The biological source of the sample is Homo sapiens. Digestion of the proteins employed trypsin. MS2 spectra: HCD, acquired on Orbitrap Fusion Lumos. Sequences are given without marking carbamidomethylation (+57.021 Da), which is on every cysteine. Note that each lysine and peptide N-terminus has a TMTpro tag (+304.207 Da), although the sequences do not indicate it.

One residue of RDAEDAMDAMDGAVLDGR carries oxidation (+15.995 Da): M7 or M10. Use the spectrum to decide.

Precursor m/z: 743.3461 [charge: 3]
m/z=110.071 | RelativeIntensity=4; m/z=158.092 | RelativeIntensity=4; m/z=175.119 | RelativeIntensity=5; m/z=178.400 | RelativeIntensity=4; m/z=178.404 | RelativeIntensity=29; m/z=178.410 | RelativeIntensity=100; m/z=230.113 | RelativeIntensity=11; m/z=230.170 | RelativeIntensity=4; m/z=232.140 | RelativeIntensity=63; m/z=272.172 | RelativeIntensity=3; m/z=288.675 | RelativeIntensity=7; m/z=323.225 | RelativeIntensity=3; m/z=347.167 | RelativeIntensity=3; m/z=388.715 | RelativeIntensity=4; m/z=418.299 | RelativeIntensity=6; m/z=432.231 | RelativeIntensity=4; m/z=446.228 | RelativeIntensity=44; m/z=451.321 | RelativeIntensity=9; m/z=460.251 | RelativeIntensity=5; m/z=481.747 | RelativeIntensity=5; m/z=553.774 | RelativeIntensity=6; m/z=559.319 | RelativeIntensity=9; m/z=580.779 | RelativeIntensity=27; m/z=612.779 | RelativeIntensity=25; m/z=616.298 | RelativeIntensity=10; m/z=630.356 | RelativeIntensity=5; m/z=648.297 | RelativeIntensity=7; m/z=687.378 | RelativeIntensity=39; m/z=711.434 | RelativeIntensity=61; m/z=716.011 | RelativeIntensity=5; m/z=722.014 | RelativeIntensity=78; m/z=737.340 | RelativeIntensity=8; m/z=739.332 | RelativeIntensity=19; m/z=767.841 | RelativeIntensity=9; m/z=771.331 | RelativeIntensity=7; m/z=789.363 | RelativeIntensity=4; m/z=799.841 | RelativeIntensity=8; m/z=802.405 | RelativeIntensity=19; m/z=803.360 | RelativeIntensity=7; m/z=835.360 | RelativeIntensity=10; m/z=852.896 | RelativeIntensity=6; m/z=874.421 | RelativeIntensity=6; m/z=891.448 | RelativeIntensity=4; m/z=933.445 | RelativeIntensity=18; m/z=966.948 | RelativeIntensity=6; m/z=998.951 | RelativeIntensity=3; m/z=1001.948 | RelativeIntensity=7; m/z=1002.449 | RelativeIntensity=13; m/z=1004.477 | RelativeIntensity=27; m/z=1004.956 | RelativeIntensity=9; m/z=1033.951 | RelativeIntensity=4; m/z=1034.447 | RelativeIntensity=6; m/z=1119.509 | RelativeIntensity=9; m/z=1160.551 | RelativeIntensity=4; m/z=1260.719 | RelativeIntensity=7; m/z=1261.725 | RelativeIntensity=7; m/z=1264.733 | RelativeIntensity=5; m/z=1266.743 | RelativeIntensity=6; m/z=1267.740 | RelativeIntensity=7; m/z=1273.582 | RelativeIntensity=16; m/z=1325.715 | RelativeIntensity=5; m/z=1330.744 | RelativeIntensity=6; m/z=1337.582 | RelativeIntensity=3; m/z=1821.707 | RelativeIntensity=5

The site is M7, that is, RDAEDAM(ox)DAMDGAVLDGR. For b8(2+) at 612.779, y9 at 933.445 and y10 at 1004.477, M7 gives a match and placement on M10 gives none.

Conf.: secure
Fragment matches: 175.119: y1 | 232.140: y2 | 347.167: y3 | 460.251: y4 | 559.319: y5 | 630.356: y6 | 687.378: y7 | 802.405: y8 | 933.445: y9 | 1004.477: y10 | 1119.509: y11 | 1337.582: y13 | 288.675: b2(2+) | 388.715: b4(2+) | 891.448: b5 | 446.228: b5(2+) | 481.747: b6(2+) | 612.779: b8(2+) | 648.297: b9(2+) | 771.331: b11(2+) | 799.841: b12(2+) | 835.360: b13(2+) | 998.951: b16(2+) | 158.092: y1-NH3 | 1273.582: y13-CH4SO | 874.421: b5-NH3 | 1160.551: b8-CH4SO | 722.014: precursor-CH4SO(3+) | 737.340: precursor-H2O(3+)